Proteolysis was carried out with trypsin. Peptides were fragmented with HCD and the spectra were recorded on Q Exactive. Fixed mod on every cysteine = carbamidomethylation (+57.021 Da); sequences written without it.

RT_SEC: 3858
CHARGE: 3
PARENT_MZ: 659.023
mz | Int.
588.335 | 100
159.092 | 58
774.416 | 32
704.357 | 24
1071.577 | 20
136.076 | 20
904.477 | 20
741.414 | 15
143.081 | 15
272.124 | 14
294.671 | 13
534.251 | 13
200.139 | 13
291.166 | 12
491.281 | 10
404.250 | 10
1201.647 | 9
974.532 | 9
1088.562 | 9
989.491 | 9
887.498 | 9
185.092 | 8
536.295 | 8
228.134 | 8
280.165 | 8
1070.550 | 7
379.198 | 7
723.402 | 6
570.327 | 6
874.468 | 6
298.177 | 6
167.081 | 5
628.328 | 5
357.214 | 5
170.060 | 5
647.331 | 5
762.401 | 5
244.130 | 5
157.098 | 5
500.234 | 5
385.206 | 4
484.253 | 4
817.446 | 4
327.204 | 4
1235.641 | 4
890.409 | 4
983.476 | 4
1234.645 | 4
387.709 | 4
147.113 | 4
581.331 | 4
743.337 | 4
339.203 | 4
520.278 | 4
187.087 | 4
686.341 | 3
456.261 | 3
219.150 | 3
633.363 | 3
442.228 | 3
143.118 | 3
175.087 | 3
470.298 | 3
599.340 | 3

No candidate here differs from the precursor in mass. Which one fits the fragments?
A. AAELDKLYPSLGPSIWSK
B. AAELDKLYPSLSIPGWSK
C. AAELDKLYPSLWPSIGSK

Pick C, AAELDKLYPSLWPSIGSK. Ion types: b and y; matched: 17 for A, 17 for B and 22 for C.

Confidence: 0.99
Peak assignments: 136.076: Y immonium, 143.081: b2, 147.113: y1, 157.098: PS-28 internal, 159.092: W immonium, 167.081: PS-18 internal, 185.092: PS internal, 244.130: a3, 272.124: b3, 280.165: PSL-18 internal, 291.166: y3, 294.671: y6(2+), 298.177: PSL internal, 357.214: a4, 379.198: y7-17(2+), 385.206: b4, 387.709: y7(2+), 404.250: y4, 442.228: PSIGS internal, 470.298: LDKL internal, 484.253: PSLW internal, 491.281: y5, 500.234: b5, 520.278: DKLY internal, 536.295: y10(2+), 570.327: y6-18, 588.335: y6, 628.328: b6, 723.402: b7-18, 741.414: b7, 774.416: y7, 887.498: y8, 904.477: b8, 974.532: y9, 1070.550: b10-18, 1071.577: y10, 1088.562: b10, 1201.647: b11, 1234.645: y11, 1235.641: y11+i
Likely interfering peptide: NIVACGAGFVDGLGLGDNTK (3+), giving 228.134: b2, 327.204: b3, 534.251: y5, 647.331: y6, 704.357: y7, 817.446: y8, 874.468: y9, 989.491: b10